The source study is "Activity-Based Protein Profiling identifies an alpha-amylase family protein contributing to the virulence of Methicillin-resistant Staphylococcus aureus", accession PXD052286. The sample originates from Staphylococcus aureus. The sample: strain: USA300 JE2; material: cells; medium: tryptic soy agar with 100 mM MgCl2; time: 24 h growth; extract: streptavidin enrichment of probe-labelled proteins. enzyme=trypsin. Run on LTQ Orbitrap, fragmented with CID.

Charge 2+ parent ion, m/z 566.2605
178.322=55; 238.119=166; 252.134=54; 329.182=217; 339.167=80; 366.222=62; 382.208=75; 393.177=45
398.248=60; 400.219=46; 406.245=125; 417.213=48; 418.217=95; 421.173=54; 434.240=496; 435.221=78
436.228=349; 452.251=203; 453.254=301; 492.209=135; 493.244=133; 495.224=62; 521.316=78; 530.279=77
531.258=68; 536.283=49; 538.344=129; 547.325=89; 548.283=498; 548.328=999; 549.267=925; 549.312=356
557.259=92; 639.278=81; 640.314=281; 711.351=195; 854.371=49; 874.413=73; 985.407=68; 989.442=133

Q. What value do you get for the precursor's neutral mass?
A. The calculation (m/z − 1.00728) × 2 returns 1130.506 Da.

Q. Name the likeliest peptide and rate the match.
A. AADYAFSQMK
Certainty: very strong
Other contenders: none

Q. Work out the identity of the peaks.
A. 493.244 is y4, 640.314 is y5, 711.351 is y6, 874.413 is y7, 989.442 is y8, 495.224 is y8^2, 421.173 is b4, 492.209 is b5, 639.278 is b6, 854.371 is b8, 985.407 is b9, 393.177 is a4, 557.259 is precursor-18^2

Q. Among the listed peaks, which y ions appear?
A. y4, y5, y6, y7 and y8.

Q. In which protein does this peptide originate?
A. Glutamate-1-semialdehyde 2,1-aminomutase 2 (hemL2, Q99T15), residues 420 to 429.

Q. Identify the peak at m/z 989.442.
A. It is y8 at m/z 989.442: the last 8 residues (DYAFSQMK), charge 1+.